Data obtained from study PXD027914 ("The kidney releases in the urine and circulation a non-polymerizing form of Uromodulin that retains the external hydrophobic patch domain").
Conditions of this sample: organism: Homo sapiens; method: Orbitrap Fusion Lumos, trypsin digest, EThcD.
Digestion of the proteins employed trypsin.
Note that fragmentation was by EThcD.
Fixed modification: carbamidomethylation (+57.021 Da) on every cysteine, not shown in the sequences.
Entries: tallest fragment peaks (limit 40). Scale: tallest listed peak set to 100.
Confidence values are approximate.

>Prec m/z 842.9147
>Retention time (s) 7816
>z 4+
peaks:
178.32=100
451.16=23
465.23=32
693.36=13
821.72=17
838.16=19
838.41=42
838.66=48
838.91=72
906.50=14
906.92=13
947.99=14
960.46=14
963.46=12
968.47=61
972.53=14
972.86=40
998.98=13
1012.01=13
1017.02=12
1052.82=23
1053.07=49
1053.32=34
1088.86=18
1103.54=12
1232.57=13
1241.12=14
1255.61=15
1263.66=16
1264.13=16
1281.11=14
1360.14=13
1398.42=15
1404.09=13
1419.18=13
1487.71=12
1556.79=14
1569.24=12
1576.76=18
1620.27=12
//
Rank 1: SRFTLSTLPANDFPTVEEGPGSLTCSLEQSK
ID confidence: low, 60%
Could also be: another sequence or form (low, 40%)
Peaks accounted for:
  838.41 p-18^4+
  838.66 p-17^4+
  838.91 p-17^4+ isotope
  906.50 b8
  1012.01 c18^2+
  1576.76 c29^2+
  1620.27 c30^2+